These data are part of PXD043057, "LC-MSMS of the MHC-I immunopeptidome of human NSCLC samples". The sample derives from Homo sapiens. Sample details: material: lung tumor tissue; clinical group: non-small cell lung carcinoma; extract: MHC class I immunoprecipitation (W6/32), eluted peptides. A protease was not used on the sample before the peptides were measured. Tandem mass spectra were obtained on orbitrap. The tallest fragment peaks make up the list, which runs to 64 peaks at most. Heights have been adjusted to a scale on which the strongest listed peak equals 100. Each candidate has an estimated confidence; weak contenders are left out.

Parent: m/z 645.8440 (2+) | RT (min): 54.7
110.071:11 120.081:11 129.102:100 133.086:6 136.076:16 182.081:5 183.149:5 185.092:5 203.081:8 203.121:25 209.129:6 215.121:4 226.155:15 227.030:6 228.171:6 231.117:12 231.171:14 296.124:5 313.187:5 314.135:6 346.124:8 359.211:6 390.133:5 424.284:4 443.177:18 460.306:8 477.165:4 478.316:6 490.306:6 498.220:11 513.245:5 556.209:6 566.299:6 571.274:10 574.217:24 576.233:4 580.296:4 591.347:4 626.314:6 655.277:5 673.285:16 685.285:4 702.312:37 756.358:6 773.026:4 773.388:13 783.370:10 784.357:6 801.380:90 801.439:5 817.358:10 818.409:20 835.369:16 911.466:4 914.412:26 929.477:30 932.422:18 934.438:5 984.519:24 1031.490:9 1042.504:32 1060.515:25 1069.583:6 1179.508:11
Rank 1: KPSEEMVKMVL, 99%
Modifications: none
Molecular formula: C56H99N13O17S2
Theoretical neutral mass: 1289.6723 Da
Cleavages seen: 8 of 10
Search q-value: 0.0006
Precursor neutral mass: 1289.673 Da
Residues whose order the peaks leave open: K1-P2
Explained peaks:
| m/z | ion |
|---|---|
| 801.380 | b(7) |
| 702.312 | b(6) |
| 1042.504 | b(9)-H2O |
| 929.477 | b(8) |
| 1060.515 | b(9) |
| 574.217 | internal-PSEEM |
| 443.177 | internal-PSEE |
| 673.285 | internal-PSEEMV |
| 226.155 | b(2) |
| 231.171 | y(2) |
| 773.388 | a(7) |
| 783.370 | b(7)-H2O |
| 571.274 | b(5) |
| 346.124 | internal-SEE |
| 209.129 | b(2)-NH3 |
| 359.211 | internal-MVK |
| 784.357 | b(7)-NH3 |
| 314.135 | internal-PSE |
| 490.306 | y(4) |
| 296.124 | internal-PSE-H2O |
| 390.133 | internal-EEM |
| 313.187 | b(3) |
| 580.296 | b(10) 2+ |
| 911.466 | b(8)-H2O |
| 477.165 | internal-SEEM |
| 685.285 | b(6)-NH3 |